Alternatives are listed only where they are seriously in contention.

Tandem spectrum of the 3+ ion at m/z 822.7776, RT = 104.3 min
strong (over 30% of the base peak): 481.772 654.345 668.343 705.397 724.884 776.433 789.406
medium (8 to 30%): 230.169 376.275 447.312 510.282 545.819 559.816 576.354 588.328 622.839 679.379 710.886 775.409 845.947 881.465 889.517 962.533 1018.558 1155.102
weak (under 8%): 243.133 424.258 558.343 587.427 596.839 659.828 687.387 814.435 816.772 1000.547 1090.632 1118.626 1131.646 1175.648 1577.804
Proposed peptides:
  (+229.16)-K(+229.16)MEDGVGC(+57.02)LEIAEEAK(+229.16) (99%)
Modified residues: a TMT 6/10/11-plex tag on the N-terminus, a TMT 6/10/11-plex tag on K1, carbamidomethylation on C8 and a TMT 6/10/11-plex tag on K16
Elemental formula: C97[13C]12H183N22[15N]3O34S2
Share of listed intensity explained: 82%
Source protein: Myosin-9 (MYH9, A0ABI7YXZ1)
Position in protein: 1393-1408
Taxon: Felis catus
Assigned peaks: {"intact tag": 230.169, "int. LE": 243.133, "y1": 376.275, "b3++": 424.258, "y2": 447.312, "b4++": 481.772, "b5++": 510.282, "y3-H2O": 558.343, "b6++": 559.816, "y3": 576.354, "b1": 587.427, "b7++": 588.328, "b8-NH3++": 659.828, "b8++": 668.343, "y4-H2O": 687.387, "y4": 705.397, "b9++": 724.884, "y5": 776.433, "b10++": 789.406, "precursor-H2O+++": 816.772, "b11++": 845.947, "b12++": 881.465, "y6": 889.517, "b4": 962.533, "y7-H2O": 1000.547, "y7": 1018.558, "a6": 1090.632, "b6": 1118.626, "y8": 1131.646, "b7": 1175.648, "b10": 1577.804}

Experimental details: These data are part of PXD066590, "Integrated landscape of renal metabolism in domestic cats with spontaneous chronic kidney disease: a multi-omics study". The analysed material came from Felis catus. Sample details: material: kidney cortex. Proteins were proteolysed with trypsin. Instrument: Orbitrap Fusion Lumos.